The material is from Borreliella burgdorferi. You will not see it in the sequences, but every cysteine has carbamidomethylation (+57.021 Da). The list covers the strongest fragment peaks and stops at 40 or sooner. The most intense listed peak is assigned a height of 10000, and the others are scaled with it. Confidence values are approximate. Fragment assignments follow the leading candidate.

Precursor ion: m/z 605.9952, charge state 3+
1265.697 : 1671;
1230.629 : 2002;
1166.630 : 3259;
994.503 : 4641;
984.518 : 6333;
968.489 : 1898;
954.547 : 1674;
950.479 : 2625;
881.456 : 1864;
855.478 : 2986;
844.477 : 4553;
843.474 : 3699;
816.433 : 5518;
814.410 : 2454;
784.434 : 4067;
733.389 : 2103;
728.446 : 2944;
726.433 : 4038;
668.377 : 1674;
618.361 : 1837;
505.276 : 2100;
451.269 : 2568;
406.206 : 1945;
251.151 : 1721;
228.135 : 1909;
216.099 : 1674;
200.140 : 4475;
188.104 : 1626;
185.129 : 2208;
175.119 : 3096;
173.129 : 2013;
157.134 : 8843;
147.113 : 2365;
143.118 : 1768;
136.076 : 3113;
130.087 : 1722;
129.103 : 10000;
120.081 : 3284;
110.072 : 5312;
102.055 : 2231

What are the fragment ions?
102.055: immonium E; 120.081: immonium F; 136.076: immonium Y; 157.134: a2; 175.119: y1; 185.129: b2; 451.269: y3; 726.433: y5; 784.434: y13-CH4SO++; 816.433: y13++; 855.478: y6; 954.547: y7; 1166.630: y9-CH4SO; 1230.629: y9; 1265.697: y10-CH4SO

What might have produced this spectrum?
AISSKVEM(ox)VEFKYLR
Match probability: 0.99